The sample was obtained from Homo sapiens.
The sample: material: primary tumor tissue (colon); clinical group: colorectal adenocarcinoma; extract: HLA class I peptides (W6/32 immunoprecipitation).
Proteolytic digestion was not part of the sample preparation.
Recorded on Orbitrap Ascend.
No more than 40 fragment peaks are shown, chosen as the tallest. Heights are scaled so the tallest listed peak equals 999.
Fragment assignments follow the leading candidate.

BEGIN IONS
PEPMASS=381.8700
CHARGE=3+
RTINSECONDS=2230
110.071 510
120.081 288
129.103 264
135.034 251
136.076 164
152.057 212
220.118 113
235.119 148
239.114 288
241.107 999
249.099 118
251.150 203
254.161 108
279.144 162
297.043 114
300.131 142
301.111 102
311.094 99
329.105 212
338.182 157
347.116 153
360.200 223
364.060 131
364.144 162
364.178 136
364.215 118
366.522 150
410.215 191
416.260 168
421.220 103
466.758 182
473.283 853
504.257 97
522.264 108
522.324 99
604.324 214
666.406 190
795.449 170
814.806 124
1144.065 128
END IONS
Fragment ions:
H immonium 110.071
b_4^2 220.118
b_2 239.114
b_3 338.182
y_3 416.260
b_4-18 421.220
y_4 473.283
b_5-18 522.264
y_5 604.324
Candidate peptides:
  THVTTMGQRL - secure
Elemental formula: C47H82N16O15S | Calculated mass: 1142.5866 Da | Backbone bonds with an ion: 6 of 9 | Protein match: Large neutral amino acids transporter small subunit 3 (SLC43A1, O75387) | Position in protein: 252-261 | Species: Homo sapiens | Precursor neutral mass: 1142.588 Da | Residues the ladder does not order: T1-H2, Q8-L10